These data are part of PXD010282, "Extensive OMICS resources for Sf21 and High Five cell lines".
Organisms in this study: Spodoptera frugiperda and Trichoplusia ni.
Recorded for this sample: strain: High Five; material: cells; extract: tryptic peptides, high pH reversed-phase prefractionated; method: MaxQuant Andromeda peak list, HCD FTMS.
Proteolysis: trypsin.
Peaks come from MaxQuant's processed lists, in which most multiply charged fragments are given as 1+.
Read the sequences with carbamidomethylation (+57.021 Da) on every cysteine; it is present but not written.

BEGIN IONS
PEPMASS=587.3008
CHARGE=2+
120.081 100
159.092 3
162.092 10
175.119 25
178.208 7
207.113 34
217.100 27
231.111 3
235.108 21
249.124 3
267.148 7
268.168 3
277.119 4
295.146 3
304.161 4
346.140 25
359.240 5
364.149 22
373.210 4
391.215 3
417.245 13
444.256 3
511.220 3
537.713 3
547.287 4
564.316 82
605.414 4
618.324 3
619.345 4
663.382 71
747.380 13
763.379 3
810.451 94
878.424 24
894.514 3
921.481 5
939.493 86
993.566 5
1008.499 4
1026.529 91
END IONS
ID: FSEFVFLER, 99%
Mods: none
Precursor error: +0.4 ppm
Matched intensity: 86%
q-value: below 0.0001
Measured neutral mass: 1172.587 Da
Order not shown by the fragments: none
Peaks accounted for: 175.119 = y1; 304.161 = y2; 417.245 = y3; 564.316 = y4; 663.382 = y5; 810.451 = y6; 939.493 = y7; 1026.529 = y8; 235.108 = b2; 364.149 = b3; 511.220 = b4; 547.287 = y4-NH3; 921.481 = y7-H2O; 217.100 = b2-H2O; 346.140 = b3-H2O; 207.113 = a2; 249.124 = internal EF-CO; 277.119 = internal EF; 120.081 = imm F